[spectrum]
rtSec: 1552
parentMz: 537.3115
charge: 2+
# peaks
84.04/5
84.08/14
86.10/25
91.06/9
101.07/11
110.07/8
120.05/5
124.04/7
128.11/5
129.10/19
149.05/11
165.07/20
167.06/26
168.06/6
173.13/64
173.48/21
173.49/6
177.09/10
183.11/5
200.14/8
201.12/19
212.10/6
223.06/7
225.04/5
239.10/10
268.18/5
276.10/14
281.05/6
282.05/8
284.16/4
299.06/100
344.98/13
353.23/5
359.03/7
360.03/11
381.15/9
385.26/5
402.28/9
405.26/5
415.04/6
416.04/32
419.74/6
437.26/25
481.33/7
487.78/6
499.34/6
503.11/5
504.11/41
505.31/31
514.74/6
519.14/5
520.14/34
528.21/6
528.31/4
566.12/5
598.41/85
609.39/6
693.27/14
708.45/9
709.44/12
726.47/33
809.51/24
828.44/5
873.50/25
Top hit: SLM[+15.9949]QPVRKV
Posterior probability: 99%
PTMs: oxidation on M3
Formula: C46H84N14O13S
Calculated monoisotopic mass: 1072.6063 Da
Mass error: +2.0 ppm
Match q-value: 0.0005
Source protein: Vacuolar protein sorting-associated protein 4A (VPS4A, Q9UN37)
Residues: 341-349
Measured neutral mass: 1072.608 Da
Residues the ladder does not order: S1-L2, P5-V6, K8-V9
Ion assignments:
| m/z | ion |
|---|---|
| 598.41 | y5 |
| 173.13 | a2 |
| 726.47 | y6 |
| 505.31 | prec-CH4SO 2+ |
| 873.50 | y7 |
| 86.10 | L/I immonium |
| 437.26 | y7 2+ |
| 809.51 | y7-CH4SO |
| 201.12 | b2 |
| 84.08 | K-NH3 immonium |
| 709.44 | y6-NH3 |
| 101.07 | Q immonium |
| 402.28 | y3 |
| 481.33 | PVRK internal |
| 385.26 | y3-NH3 |
| 183.11 | b2-H2O |
| 84.04 | Q-NH3 immonium |
| 405.26 | y7-CH4SO 2+ |
| 828.44 | b7 |
| 353.23 | PVR internal |
| 528.31 | prec-H2O 2+ |
| 284.16 | b3-CH4SO |

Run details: Organism of origin: Homo sapiens. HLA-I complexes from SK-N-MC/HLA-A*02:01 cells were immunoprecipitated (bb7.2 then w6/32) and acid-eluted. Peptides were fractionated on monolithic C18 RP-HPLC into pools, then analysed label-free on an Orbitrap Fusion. Sample conditions: run type: fraction series; strain: SK-N-MC expressing HLA-A*02:01; material: cells; health: Ewing sarcoma; treatment: interferon gamma; dose: 100 IU/mL; time: 24 h; extract: HLA class I peptides (bb7.2 immunoprecipitation); fraction: 9. Keep in mind that nobody digested this sample with a protease before measuring it. Acquisition: HCD on Orbitrap Fusion.